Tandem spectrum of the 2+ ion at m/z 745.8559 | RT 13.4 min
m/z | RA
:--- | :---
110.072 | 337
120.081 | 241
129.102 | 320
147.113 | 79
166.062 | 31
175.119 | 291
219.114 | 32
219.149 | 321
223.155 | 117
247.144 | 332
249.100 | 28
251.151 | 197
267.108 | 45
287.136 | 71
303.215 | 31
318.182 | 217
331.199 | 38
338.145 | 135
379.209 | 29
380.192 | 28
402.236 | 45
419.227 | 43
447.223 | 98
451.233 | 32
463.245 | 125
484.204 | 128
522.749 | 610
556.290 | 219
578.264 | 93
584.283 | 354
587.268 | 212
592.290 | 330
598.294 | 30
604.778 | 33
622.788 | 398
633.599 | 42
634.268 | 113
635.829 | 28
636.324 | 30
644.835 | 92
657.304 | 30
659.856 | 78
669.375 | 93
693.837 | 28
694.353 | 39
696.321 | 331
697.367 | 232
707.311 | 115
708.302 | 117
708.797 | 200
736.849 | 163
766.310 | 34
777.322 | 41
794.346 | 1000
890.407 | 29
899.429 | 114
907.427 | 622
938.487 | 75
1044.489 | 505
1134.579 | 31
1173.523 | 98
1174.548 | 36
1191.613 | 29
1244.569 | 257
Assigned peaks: y6+ at 794.346, y7+ at 907.427, y8++ at 522.749, y8+ at 1044.489, y10++ at 622.788, b5+ at 584.283, immonium H at 110.072, b2+ at 247.144, y11++ at 696.321, y4+ at 592.290, a2+ at 219.149, y1+ at 175.119, y10+ at 1244.569, immonium F at 120.081, b6+ at 697.367, a5+ at 556.290, b3+ at 318.182, y9++ at 587.268, int HI at 251.151, p-H2O++ at 736.849, int AEH at 338.145, y3+ at 463.245, int HI-CO at 223.155, y5+ at 707.311, b8+ at 899.429, y9+ at 1173.523, b4+ at 447.223, y9-H2O++ at 578.264, a6+ at 669.375, int EH at 267.108, a4+ at 419.227, y6-NH3+ at 777.322, int FA at 219.114, int AEHI at 451.233, y2+ at 303.215, y7-NH3+ at 890.407, int EH-H2O at 249.100, int EHI at 380.192
Ranking: {"VFAEHISDEC(cam)KR": 0.99}
Modified residues: carbamidomethylation on C10 | Monoisotopic mass: 1489.6984 Da | Precursor error: -0.7 ppm | Share of listed intensity explained: 82% | Cleavages seen: 11 of 11 | Source protein: Large ribosomal subunit protein uL3 (RPL3, P39023) | Residues: 105-116 | Organism: Homo sapiens | Precursor neutral mass: 1489.697 Da | Order not fixed by the main ion series: none

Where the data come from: The sample originates from Homo sapiens. Recorded for this sample: run type: fraction series; strain: Hep3B; material: cells; health: hepatocellular carcinoma; method: Q Exactive, data-dependent LC-MS/MS; fraction: fraction 24. Acquired with HCD fragmentation.